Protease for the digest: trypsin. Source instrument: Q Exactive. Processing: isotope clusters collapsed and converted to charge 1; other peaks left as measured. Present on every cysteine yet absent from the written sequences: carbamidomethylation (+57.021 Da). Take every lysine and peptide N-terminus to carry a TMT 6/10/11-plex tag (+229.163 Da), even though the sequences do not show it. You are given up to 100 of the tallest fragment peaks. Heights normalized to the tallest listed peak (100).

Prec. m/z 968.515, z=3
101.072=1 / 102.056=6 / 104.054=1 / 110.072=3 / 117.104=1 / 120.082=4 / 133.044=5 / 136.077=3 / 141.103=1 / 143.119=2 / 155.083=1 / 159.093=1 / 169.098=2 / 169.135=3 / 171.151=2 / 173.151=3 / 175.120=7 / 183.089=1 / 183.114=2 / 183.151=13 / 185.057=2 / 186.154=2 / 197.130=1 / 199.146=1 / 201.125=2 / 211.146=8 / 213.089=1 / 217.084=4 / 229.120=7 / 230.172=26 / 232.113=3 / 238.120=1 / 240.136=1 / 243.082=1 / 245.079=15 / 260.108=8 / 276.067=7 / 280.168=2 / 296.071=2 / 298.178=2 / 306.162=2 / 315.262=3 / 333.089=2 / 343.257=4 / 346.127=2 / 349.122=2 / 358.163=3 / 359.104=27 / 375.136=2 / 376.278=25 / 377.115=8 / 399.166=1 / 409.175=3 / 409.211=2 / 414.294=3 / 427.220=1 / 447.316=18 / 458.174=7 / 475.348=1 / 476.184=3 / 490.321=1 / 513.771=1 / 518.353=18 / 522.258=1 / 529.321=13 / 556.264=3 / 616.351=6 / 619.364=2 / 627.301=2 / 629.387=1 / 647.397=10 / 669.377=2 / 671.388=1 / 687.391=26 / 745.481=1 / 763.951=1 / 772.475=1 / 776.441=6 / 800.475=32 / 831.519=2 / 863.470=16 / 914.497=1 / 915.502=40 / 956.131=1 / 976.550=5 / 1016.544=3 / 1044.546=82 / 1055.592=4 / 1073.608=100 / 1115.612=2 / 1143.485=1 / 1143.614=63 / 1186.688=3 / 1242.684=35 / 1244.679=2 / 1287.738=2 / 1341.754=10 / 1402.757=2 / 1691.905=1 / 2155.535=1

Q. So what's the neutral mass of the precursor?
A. Using (m/z − 1.00728) × 3, the mass is 2902.523 Da.

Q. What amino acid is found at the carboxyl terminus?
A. Lysine, i.e. K.

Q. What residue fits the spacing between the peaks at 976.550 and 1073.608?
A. The interval measures 97.058 and matches proline (P), residue mass 97.053.

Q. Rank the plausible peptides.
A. IADSALDEVVVCDTIPLSEEAAK, 0.99

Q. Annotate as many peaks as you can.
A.
y1: 376.278
y2: 447.316
y3: 518.353
y4: 647.397
y5: 776.441
y6: 863.470
y7: 976.550
y8: 1073.608
y9: 1186.688
y10: 1287.738
y11: 1402.757
b1: 343.257
b2: 414.294
b3: 529.321
b4: 616.351
b5: 687.391
b6: 800.475
b7: 915.502
b8: 1044.546
b9: 1143.614
b10: 1242.684
b11: 1341.754
y4-H2O: 629.387
y8-H2O: 1055.592
b5-H2O: 669.377
a1: 315.262
a6: 772.475
a8: 1016.544
internal-VV-CO: 171.151
internal-LS-H2O: 183.114
internal-IP-CO: 183.151
internal-VV: 199.146
internal-LS: 201.125
internal-IP: 211.146
internal-DT: 217.084
internal-LD: 229.120
internal-VC-CO: 232.113
internal-DE: 245.079
internal-VC: 260.108
internal-CD: 276.067
internal-PLS-H2O: 280.168
internal-PLS: 298.178
internal-SEE: 346.127
internal-LDE: 358.163
internal-CDT-H2O: 359.104
internal-VCD: 375.136
internal-CDT: 377.115
internal-DTIP: 427.220
internal-VCDT: 476.184
internal-PLSEE: 556.264
internal-PLSEEA: 627.301
immonium E: 102.056
immonium C(cam): 133.044
intact tag: 230.172